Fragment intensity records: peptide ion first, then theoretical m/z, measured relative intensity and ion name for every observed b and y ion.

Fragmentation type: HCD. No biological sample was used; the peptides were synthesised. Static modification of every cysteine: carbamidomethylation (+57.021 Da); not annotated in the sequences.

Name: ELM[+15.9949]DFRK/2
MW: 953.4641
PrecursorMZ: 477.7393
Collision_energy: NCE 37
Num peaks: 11
147.113 11 y1+
243.134 7 b2+
283.158 3 y4++
303.214 14 y2+
356.676 10 y5++
390.169 1 b3+
413.218 5 y6++
450.282 100 y3+
565.309 53 y4+
712.345 25 y5+
825.429 1 y6+

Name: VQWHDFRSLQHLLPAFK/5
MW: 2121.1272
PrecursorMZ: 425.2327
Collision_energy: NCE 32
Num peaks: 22
147.113 34 y1+
183.113 2 y3++
228.134 21 b2+
231.639 27 y4++
294.181 56 y2+
365.218 24 y3+
413.253 2 y7++
462.271 100 y4+
478.906 3 b11+++
486.286 6 y12+++
528.754 5 b8++
554.295 2 b13+++
570.314 2 y14+++
575.355 14 y5+
585.296 8 b9++
632.341 14 y15+++
649.325 55 b10++
666.299 5 b5+
688.439 3 y6+
717.855 17 b11++
1169.585 3 b9+
1297.644 9 b10+

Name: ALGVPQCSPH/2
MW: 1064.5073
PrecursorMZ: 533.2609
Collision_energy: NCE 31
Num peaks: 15
156.077 4 y1+
185.128 22 b2+
242.150 51 b3+
253.130 11 y2+
314.629 1 y5++
340.162 4 y3+
341.218 7 b4+
363.155 36 y6++
412.690 1 y7++
497.742 1 y9++
500.192 10 y4+
628.251 2 y5+
725.304 100 y6+
824.372 1 y7+
881.393 10 y8+

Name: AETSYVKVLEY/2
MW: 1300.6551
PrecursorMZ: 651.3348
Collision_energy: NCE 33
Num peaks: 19
182.081 80 y1+
201.087 100 b2+
302.135 18 b3+
311.124 8 y2+
389.167 4 b4+
424.208 5 y3+
439.735 1 b8++
457.255 1 y7++
523.276 2 y4+
552.230 8 b5+
651.371 40 y5+
750.440 23 y6+
779.393 3 b7+
878.462 20 b8+
913.503 12 y7+
991.546 10 b9+
1000.535 9 y8+
1101.583 8 y9+
1120.589 4 b10+

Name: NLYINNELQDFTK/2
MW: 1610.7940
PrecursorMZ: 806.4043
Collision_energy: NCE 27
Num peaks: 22
147.113 8 y1+
228.134 56 b2+
248.160 10 y2+
391.198 96 b3+
395.229 8 y3+
504.282 8 b4+
510.256 19 y4+
554.767 3 y9++
611.309 3 y10++
618.325 2 b5+
638.314 14 y5+
692.841 16 y11++
732.367 2 b6+
749.383 3 y12++
751.398 21 y6+
861.410 3 b7+
880.441 12 y7+
974.494 2 b8+
994.484 25 y8+
1108.527 100 y9+
1221.611 82 y10+
1384.674 64 y11+

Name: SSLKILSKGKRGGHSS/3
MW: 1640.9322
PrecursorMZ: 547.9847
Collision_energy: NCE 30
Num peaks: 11
175.071 18 b2+
193.082 32 y2+
393.204 10 y8++
500.768 23 y10++
557.310 41 y11++
613.852 100 y12++
677.899 65 y13++
725.436 59 b14++
734.441 23 y14++
777.957 12 y15++
785.401 12 y8+

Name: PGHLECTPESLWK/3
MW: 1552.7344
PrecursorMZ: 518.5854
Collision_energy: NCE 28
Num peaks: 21
147.113 12 y1+
155.081 3 b2+
267.637 17 b5++
292.140 11 b3+
333.192 11 y2+
347.652 31 b6++
380.205 58 y6++
398.176 14 b7++
405.224 10 b4+
430.729 5 y7++
446.276 2 y3+
510.745 2 y8++
511.224 1 b9++
533.308 17 y4+
534.267 18 b5+
694.298 15 b6+
728.848 3 y12++
759.404 100 y6+
795.345 16 b7+
860.451 7 y7+
1020.482 4 y8+

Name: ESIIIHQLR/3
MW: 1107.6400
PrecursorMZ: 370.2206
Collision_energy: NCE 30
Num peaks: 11
175.119 15 y1+
217.082 1 b2+
277.164 100 y4++
288.203 9 y2+
333.706 36 y5++
390.248 25 y6++
416.262 42 y3+
446.790 2 y7++
553.320 73 y4+
666.405 32 y5+
779.489 8 y6+

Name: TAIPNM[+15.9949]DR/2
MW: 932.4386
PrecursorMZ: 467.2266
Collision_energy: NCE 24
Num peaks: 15
173.092 30 b2+
175.119 1 y1+
276.116 1 y4++
286.176 12 b3+
290.146 1 y2+
324.642 37 y5++
381.184 20 y6++
383.229 1 b4+
416.703 1 y7++
437.181 1 y3+
551.224 2 y4+
644.307 1 b6+
648.277 100 y5+
761.361 7 y6+
832.398 1 y7+